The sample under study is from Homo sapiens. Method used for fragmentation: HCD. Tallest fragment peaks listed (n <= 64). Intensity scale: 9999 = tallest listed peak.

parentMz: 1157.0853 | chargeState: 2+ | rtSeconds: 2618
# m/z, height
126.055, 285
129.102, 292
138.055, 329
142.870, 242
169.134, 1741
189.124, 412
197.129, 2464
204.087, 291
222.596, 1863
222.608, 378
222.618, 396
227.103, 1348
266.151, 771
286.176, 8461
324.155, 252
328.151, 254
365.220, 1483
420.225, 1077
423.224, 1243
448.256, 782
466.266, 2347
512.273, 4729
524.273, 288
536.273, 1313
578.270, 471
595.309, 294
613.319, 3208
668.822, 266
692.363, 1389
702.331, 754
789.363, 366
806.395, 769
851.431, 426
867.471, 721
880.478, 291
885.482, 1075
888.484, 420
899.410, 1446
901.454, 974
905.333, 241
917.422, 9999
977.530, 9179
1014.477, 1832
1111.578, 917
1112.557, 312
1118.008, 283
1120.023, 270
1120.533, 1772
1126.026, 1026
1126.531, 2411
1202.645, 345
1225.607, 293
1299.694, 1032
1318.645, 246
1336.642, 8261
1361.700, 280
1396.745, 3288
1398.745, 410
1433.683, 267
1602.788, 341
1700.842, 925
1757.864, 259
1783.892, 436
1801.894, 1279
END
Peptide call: GGPQPQHSQPPPQPPAVTPEPVA
Match confidence: secure, 99%
PTMs: none
Elemental formula: C103H157N29O32
Theoretical neutral mass: 2312.1549 Da
Precursor error: +0.5 ppm
Bonds covered: 12 of 22
Protein's organism: Homo sapiens
Measured neutral mass: 2312.156 Da
Marked peaks:
mz,ion
189.124,y2 +VA
286.176,y3 +P
512.273,y5 +PE
613.319,y6 +T
880.478,y9 +PAV
977.530,y10 +P
1202.645,y12 +PQ
1299.694,y13 +P
1396.745,y14 +P
702.331,b7
789.363,b8 +S
917.422,b9 +Q
1014.477,b10 +P
1336.642,b13 +PPQ
668.822,b13^2
1433.683,b14 +P
1700.842,b17 +PAV
1801.894,b18 +T
901.454,b18^2
1112.557,b22^2
595.309,y6-H2O
899.410,b9-H2O
1783.892,b18-H2O
169.134,int(PV-CO)
197.129,int(PV)
227.103,int(PE)
266.151,int(PPA)
324.155,int(PEP)
328.151,int(TPE)
365.220,int(PPAV)
420.225,int(QPPP)
423.224,int(PEPV)
466.266,int(PPAVT)
578.270,int(PQHSQ)